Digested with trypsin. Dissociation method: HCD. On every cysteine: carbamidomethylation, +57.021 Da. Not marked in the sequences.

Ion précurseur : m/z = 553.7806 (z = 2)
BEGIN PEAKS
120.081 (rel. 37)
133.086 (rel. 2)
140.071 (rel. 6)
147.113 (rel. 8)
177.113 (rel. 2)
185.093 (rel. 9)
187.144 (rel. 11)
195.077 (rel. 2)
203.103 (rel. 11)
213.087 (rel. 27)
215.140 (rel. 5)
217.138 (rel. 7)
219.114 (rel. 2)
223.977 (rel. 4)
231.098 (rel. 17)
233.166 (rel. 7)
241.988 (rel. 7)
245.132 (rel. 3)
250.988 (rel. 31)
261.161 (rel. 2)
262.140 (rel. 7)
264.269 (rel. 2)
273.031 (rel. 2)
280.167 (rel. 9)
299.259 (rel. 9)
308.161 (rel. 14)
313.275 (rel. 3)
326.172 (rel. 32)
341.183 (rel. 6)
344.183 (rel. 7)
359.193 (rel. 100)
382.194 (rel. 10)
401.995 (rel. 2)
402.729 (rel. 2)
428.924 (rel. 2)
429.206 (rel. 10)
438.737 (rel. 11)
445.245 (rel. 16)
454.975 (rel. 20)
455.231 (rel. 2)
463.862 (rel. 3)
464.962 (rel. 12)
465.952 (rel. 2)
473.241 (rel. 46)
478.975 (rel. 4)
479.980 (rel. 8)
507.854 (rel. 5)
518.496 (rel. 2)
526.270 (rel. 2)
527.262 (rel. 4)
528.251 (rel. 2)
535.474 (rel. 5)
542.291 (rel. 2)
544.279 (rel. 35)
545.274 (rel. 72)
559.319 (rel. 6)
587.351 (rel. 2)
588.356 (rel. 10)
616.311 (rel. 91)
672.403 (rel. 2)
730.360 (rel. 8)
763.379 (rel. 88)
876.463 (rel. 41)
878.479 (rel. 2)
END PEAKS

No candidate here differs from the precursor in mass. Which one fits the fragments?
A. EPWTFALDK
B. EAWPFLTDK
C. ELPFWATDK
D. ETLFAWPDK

D.

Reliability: 0.99
Peak assignments:
| m/z | ion |
|---|---|
| 120.081 | imm(F) |
| 147.113 | y1 |
| 187.144 | TL-CO internal |
| 203.103 | a2 |
| 213.087 | b2-H2O |
| 215.140 | TL internal |
| 219.114 | FA internal |
| 231.098 | b2 |
| 233.166 | LF-CO internal |
| 261.161 | LF internal |
| 262.140 | y2 |
| 326.172 | b3-H2O |
| 341.183 | y3-H2O |
| 344.183 | b3 |
| 359.193 | y3 |
| 382.194 | y6 2+ |
| 438.737 | y7 2+ |
| 473.241 | b4-H2O |
| 527.262 | y4-H2O |
| 528.251 | y4-NH3 |
| 544.279 | b5-H2O |
| 545.274 | y4 |
| 616.311 | y5 |
| 730.360 | b6-H2O |
| 763.379 | y6 |
| 876.463 | y7 |